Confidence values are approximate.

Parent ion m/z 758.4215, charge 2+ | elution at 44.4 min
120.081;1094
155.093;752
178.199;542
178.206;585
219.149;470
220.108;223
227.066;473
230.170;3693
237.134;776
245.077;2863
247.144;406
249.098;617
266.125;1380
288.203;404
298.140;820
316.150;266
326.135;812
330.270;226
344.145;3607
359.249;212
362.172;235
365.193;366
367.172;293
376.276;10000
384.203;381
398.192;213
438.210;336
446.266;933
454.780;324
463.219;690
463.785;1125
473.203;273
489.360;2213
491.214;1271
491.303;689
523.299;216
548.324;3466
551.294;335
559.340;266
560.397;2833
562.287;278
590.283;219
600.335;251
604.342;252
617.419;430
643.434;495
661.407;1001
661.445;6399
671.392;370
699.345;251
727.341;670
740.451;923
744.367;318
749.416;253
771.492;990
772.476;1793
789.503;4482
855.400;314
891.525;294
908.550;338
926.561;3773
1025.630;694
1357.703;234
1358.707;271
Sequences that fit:
  EDVFVHQTAIK[TMT6plex] (confidence 99%)
Share of listed intensity explained: 80% | Cleavages seen: 9 of 10 | Order taken from the database: E1-D2
Explained peaks: 120.081 imm(F) | 219.149 internal VF-CO | 227.066 b2-H2O | 230.170 tag ion | 237.134 internal VH | 245.077 b2 | 247.144 internal VF | 266.125 internal HQ | 316.150 a3 | 326.135 b3-H2O | 344.145 b3 | 359.249 y1-NH3 | 362.172 internal DVF | 365.193 internal VHQ | 367.172 internal HQT | 376.276 y1 | 384.203 internal FVH | 438.210 internal HQTA | 454.780 y6-H2O(2+) | 463.219 a4 | 463.785 y6(2+) | 473.203 b4-H2O | 489.360 y2 | 491.214 b4 | 560.397 y3 | 562.287 a5 | 590.283 b5 | 643.434 y4-H2O | 661.445 y4 | 699.345 a6 | 727.341 b6 | 749.416 p-H2O(2+) | 771.492 y5-H2O | 772.476 y5-NH3 | 789.503 y5 | 855.400 b7 | 908.550 y6-H2O | 926.561 y6 | 1025.630 y7

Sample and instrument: This one is from Mus musculus. Recorded for this sample: run type: fraction series; material: liver; genotype: Hlcs floxed; time: 24 h fasted; tmt mix: eGFP-injected control and iCre-injected Hlcs liver knockout; fraction: 20. Cleavage enzyme: trypsin. Tandem mass spectra were obtained on Orbitrap Fusion Lumos by means of HCD fragmentation.